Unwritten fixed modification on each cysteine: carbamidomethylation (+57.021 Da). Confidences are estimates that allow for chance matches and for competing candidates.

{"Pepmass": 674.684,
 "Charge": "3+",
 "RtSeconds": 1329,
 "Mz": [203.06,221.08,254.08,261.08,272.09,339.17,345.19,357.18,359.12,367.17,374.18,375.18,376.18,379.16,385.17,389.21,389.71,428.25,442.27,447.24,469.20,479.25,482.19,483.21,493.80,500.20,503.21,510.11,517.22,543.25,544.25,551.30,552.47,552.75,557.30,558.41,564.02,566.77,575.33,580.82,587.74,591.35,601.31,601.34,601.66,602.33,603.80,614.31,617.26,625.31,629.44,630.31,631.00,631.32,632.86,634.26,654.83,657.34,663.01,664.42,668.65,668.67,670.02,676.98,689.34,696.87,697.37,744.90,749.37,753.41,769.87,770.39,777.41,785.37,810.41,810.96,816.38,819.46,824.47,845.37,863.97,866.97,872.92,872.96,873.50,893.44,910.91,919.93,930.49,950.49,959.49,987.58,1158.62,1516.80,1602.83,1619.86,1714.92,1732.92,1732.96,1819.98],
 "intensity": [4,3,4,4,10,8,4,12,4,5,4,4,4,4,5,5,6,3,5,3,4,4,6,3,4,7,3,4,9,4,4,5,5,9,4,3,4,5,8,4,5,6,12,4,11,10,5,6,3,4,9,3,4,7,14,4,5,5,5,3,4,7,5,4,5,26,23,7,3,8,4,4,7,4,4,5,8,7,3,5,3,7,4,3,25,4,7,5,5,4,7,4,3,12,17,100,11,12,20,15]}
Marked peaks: 203.06 b2, 272.09 b3-H2O, 345.19 y3-H2O, 500.20 b5-H2O, 629.44 b12-H2O^2+, 631.32 b6, 696.87 y12^2+, 866.97 y15^2+, 1714.92 y15-H2O, 1732.96 y15, 1819.98 y16
Peptide call: TTSNNINTSIKTDRISEK - confident
Mods: none; Calculated monoisotopic mass: 2021.0389 Da; Cleavages seen: 3 of 17; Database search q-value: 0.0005; Protein: Conserved protein (DSF2, A6ZKV4); Taxon: Saccharomyces cerevisiae; Neutral mass: 2021.030 Da; Order not fixed by the main ion series: N4-I6, N7-K18

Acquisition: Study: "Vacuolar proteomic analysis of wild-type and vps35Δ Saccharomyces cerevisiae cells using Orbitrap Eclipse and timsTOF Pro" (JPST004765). The sample material stems from Saccharomyces cerevisiae. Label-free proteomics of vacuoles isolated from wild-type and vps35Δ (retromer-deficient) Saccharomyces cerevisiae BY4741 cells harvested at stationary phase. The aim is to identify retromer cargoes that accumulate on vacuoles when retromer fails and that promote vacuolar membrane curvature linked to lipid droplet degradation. Recorded for this sample: strain: BY4741; material: isolated vacuoles; genotype: vps35 deletion; time: stationary phase. Digestion was done with trypsin. The fragment scans are low resolution (about ±0.5 m/z).